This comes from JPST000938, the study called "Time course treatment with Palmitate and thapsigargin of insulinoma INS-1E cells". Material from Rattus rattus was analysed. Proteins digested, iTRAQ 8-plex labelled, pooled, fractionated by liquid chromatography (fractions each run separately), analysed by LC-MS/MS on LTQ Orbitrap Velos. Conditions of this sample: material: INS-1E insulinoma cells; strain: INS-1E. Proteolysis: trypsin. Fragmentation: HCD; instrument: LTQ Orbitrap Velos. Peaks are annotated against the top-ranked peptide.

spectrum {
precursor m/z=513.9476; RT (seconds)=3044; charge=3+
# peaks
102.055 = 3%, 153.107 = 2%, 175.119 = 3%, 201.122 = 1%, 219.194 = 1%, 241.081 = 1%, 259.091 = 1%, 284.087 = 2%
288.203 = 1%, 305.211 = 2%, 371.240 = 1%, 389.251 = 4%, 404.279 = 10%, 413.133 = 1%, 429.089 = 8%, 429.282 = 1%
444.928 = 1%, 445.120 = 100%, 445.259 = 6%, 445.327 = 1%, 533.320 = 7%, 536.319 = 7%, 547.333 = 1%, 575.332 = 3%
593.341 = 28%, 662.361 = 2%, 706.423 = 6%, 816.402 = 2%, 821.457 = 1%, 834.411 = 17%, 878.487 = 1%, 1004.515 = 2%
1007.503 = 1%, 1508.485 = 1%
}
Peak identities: 175.12 (y1 +R), 288.20 (y2 +L), 389.25 (y3 +T), 536.32 (y4 +F), 593.34 (y5 +G), 706.42 (y6 +L), 821.46 (y7 +D), 878.49 (y8 +G), 1007.50 (y9 +E), 404.28 (b1 +[iTRAQ8plex]-V), 533.32 (b2 +E), 662.36 (b3 +E), 834.41 (b5 +GD), 1004.52 (b7 +LG), 371.24 (y3-18), 575.33 (y5-18), 816.40 (b5-18), 241.08 (internal-EE-18), 259.09 (internal-EE), 102.06 (immonium E), 305.21 (intact tag)
Match: [iTRAQ8plex]-VEEGDLGFTLR (99%)
Elemental formula: C61[13C]7H110N17[15N]O22 | Theoretical neutral mass: 1538.8247 Da | Bond coverage: 10 of 10 | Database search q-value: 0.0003 | Source protein: Rhophilin-2 (Rhpn2, D4A8N7) | Position in protein: 524-534 | Precursor neutral mass: 1538.821 Da | Order not shown by the fragments: none